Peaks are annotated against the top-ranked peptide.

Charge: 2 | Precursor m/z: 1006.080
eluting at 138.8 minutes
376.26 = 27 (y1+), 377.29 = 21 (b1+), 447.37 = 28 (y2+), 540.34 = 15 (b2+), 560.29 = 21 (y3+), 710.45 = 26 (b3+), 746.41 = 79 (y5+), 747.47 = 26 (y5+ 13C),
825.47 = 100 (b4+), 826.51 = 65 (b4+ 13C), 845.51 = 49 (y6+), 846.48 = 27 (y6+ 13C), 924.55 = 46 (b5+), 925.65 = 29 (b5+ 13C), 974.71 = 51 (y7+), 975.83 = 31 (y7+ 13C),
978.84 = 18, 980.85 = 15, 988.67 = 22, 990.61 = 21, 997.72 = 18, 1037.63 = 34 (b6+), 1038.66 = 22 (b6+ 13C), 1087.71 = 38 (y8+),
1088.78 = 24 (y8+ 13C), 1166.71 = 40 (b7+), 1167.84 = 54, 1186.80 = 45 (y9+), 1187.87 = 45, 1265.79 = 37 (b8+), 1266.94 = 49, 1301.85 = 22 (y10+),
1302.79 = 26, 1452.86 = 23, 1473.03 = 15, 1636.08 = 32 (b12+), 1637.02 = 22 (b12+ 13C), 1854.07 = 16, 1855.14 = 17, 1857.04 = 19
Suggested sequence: [TMT6plex]-FYK[Acetyl]DVLEVGELAK[TMT6plex] (prob. 99%)
Modified residues: a TMT 6/10/11-plex tag on the N-terminus, acetylation on K3 and a TMT 6/10/11-plex tag on K13 | Calculated monoisotopic mass: 2010.1443 Da | Explained intensity: 73% | Bonds covered: 11 of 12 | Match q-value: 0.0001 | Species: Homo sapiens

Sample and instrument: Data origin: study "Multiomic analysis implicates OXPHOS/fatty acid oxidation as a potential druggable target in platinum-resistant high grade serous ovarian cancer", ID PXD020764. The sample was taken from Homo sapiens. The sample: material: cells; health: high grade serous ovarian cancer; extract: acetyl-lysine peptide enrichment (acetylome); multiplexed conditions: cell line pairs (platinum-sensitive and resistant), carboplatin 8 h, 24 h or vehicle, plus bridge channel. Enzyme used for proteolysis: trypsin. The instrument in this experiment was Orbitrap Fusion; ions were fragmented by CID. Low-resolution MS/MS; allow 0.5 m/z on fragment masses.